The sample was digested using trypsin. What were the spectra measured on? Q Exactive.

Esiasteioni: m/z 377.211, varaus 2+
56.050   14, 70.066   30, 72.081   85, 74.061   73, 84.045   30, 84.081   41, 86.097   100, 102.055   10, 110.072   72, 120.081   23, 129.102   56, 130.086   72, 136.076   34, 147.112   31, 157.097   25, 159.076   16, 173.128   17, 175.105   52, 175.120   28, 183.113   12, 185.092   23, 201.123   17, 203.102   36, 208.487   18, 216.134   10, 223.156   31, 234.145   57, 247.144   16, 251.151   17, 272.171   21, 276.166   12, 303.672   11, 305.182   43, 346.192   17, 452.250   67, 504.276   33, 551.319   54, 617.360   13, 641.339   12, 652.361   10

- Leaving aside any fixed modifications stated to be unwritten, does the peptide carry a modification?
  None to report.

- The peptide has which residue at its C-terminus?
  K, that is, lysine.

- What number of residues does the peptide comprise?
  7 amino acid residues.

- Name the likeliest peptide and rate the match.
  TTVFASK
Probability: 0.99

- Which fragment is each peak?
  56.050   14 ?, 70.066   30 ?, 72.081   85 imm V, 74.061   73 a(1), 84.045   30 ?, 84.081   41 imm K-NH3, 86.097   100 ?, 102.055   10 ?, 110.072   72 ?, 120.081   23 imm F, 129.102   56 y(1)-H2O, 130.086   72 y(1)-NH3, 136.076   34 ?, 147.112   31 y(1), 157.097   25 ?, 159.076   16 internal AS, 173.128   17 internal TV-CO, 175.105   52 a(2), 175.120   28 ?, 183.113   12 internal TV-H2O, 185.092   23 b(2)-H2O, 201.123   17 internal TV, 203.102   36 b(2), 208.487   18 ?, 216.134   10 y(2)-H2O, 223.156   31 ?, 234.145   57 y(2), 247.144   16 internal VF, 251.151   17 ?, 272.171   21 ?, 276.166   12 y(5)²⁺, 303.672   11 ?, 305.182   43 y(3), 346.192   17 ?, 452.250   67 y(4), 504.276   33 ?, 551.319   54 y(5), 617.360   13 ?, 641.339   12 ?, 652.361   10 y(6)

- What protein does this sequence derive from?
  Glycerol kinase (glpK, A0A0J5XDW6, Burkholderia cepacia), residues 229 to 235 (shared; other genes: 1).